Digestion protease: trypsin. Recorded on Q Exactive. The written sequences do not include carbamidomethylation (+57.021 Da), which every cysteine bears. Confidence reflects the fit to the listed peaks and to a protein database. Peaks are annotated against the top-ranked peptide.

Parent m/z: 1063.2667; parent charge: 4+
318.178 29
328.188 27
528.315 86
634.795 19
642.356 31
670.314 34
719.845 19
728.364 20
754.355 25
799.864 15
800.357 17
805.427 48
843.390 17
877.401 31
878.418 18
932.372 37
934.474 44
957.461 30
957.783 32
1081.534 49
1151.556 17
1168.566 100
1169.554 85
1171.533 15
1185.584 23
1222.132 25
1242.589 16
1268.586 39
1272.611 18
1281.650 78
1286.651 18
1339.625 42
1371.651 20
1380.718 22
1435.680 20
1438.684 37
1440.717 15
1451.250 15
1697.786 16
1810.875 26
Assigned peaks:
| m/z | ion |
|---|---|
| 318.178 | y3+ |
| 528.315 | y5+ |
| 642.356 | y6+ |
| 805.427 | y7+ |
| 934.474 | y8+ |
| 1081.534 | y9+ |
| 1168.566 | y10+ |
| 1281.650 | y11+ |
| 1380.718 | y12+ |
| 328.188 | b3+ |
| 728.364 | b6+ |
| 843.390 | b7+ |
| 1268.586 | b10+ |
| 634.795 | b10++ |
| 1339.625 | b11+ |
| 670.314 | b11++ |
| 1438.684 | b12+ |
| 719.845 | b12++ |
| 799.864 | b13++ |
| 1697.786 | b14+ |
| 1810.875 | b15+ |
| 1242.589 | b21++ |
| 1371.651 | b24++ |
| 1435.680 | b25++ |
| 957.461 | b25+++ |
| 1151.556 | y10-NH3+ |
Call: LVDERN(+0.98)DYYVAVCVLKPGFEN(+0.98)GSNQVLSFEYNPIGNK - 0.90
Mods: deamidation on N6 and deamidation on N21
Elemental formula: C190H285N47O62S
Calculated mass: 4249.0314 Da
Precursor mass error: +1.5 ppm
Measured neutral mass: 4249.038 Da
Residues the ladder does not order: L1-D3, E4-N6, Y8-V10, K16-N21, G22-N24, P33-I34, G35-K37